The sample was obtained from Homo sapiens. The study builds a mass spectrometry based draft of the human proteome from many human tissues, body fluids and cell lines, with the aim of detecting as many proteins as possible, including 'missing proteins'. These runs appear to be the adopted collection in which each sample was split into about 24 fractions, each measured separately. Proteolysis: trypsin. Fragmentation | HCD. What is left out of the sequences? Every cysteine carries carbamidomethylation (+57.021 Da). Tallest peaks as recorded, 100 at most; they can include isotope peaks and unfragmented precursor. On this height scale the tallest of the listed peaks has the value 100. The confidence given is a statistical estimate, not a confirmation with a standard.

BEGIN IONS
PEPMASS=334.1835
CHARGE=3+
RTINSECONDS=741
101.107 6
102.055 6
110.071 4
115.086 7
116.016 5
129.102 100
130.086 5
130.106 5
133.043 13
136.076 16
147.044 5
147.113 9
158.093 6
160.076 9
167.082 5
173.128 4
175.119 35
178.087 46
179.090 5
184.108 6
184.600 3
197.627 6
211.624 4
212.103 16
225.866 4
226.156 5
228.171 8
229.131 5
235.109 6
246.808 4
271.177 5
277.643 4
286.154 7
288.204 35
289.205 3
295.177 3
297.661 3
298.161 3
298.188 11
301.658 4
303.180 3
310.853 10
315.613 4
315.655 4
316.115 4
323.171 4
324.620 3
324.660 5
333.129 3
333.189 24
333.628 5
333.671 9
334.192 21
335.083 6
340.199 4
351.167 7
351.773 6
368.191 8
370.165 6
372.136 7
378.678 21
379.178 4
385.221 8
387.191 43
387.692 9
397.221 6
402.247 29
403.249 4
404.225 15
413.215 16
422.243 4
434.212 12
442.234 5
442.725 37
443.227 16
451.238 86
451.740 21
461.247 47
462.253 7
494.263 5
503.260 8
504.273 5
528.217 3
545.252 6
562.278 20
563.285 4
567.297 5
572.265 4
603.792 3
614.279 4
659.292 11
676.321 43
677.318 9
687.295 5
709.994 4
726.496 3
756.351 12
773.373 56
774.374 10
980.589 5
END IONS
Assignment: VKPNCNLR
Match probability: 0.99
Chemical formula: C41H73N15O12S
Mass error: +0.3 ppm
Share of listed intensity explained: 50%
Cleavages seen: 7 of 7
Fragment ions: 101.107 immonium K, 133.043 immonium C(cam), 158.093 y1-NH3, 175.119 y1, 184.108 PN-CO internal, 211.624 b4-NH3++, 212.103 PN internal, 226.156 KP internal, 228.171 b2, 271.177 y2-NH3, 288.204 y2, 289.205 y2 iso1, 340.199 KPN internal, 372.136 PNC internal, 378.678 y6-NH3++, 379.178 y6-NH3++ iso1, 385.221 y3-NH3, 387.191 y6++, 387.692 y6++ iso1, 402.247 y3, 403.249 y3 iso1, 422.243 b4-NH3, 442.725 y7-NH3++, 443.227 y7-NH3++ iso1, 451.238 y7++, 451.740 y7++ iso1, 545.252 y4-NH3, 562.278 y4, 563.285 y4 iso1, 659.292 y5-NH3, 676.321 y5, 756.351 y6-NH3, 773.373 y6, 774.374 y6 iso1